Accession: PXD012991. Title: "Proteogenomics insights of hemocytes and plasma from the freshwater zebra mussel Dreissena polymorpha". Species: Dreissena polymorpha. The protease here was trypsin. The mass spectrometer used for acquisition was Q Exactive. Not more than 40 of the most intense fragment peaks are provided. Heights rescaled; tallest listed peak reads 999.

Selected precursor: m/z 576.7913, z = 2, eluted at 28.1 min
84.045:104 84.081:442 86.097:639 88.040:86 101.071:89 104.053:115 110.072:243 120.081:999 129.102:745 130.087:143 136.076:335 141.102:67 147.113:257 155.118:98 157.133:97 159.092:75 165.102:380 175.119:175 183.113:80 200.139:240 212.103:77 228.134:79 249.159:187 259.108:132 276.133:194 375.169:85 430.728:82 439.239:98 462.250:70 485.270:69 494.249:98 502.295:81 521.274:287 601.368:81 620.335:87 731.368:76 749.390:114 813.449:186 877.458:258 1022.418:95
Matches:
* FQEM[Oxidation]VQQVK [very strong]
PTMs: oxidation on M4
Calculated monoisotopic mass: 1151.5645 Da
Precursor mass error: +3.1 ppm
Explained intensity: 53%
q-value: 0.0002
Assignments: imm. E-H2O 84.045; imm. K-NH3 84.081; imm. Q 101.071; imm. M 104.053; imm. F 120.081; y1-H2O 129.102; y1-NH3 130.087; y1 147.113; b2-NH3 259.108; b2 276.133; internal-M[Oxidation]VQ 375.169; y4-NH3 485.270; y8-H2O 2+ 494.249; y4 502.295; y5 601.368; y6-NH3 731.368; y7-CH4SO 813.449; y7 877.458